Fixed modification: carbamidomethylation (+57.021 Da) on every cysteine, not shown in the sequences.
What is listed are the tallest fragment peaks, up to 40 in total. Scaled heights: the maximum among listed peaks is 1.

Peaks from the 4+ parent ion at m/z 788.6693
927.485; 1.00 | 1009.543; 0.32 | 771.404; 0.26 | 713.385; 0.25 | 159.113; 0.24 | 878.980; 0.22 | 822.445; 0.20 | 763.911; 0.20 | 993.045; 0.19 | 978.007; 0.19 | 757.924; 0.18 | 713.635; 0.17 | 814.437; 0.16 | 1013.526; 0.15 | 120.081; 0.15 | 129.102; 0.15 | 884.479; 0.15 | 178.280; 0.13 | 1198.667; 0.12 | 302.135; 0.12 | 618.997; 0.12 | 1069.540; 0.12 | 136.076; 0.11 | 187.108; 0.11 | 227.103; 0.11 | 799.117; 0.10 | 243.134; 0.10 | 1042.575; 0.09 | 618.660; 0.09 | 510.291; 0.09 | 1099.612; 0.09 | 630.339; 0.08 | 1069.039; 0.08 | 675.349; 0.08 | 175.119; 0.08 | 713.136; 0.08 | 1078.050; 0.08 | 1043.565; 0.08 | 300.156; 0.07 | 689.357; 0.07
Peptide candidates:
1. MGVEAVIALLEATPETPACVVSLRGNQAVR (probable)
Calculated monoisotopic mass: 3150.6529 Da | Precursor error: -1.5 ppm | Bonds covered: 9 of 29 | Measured neutral mass: 3150.648 Da
Marked peaks: 159.11 [internal VS-CO] | 175.12 [y(1)] | 187.11 [internal VS] | 227.10 [internal PE] | 243.13 [internal LE] | 300.16 [internal VEA] | 302.14 [internal EAT] | 618.66 [y(17)^3] | 619.00 [y(17)^3 iso1] | 763.91 [y(14)^2] | 771.40 [b(8)] | 814.44 [y(15)^2] | 884.48 [b(9)] | 927.49 [y(17)^2] | 978.01 [y(18)^2] | 1013.53 [y(19)^2] | 1069.04 [y(20)-H2O^2] | 1069.54 [y(20)-NH3^2] | 1078.05 [y(20)^2]

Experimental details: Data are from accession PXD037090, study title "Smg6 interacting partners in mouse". Sampled organism(s): Mus musculus. Sample details: material: chromatoid body from testis; genotype: control (Smg6 floxed, Ngn3-Cre negative); extract: DDX4 immunoprecipitation (chromatoid body isolation). Digestion was done with trypsin. Spectra were recorded on LTQ Orbitrap Elite using HCD fragmentation.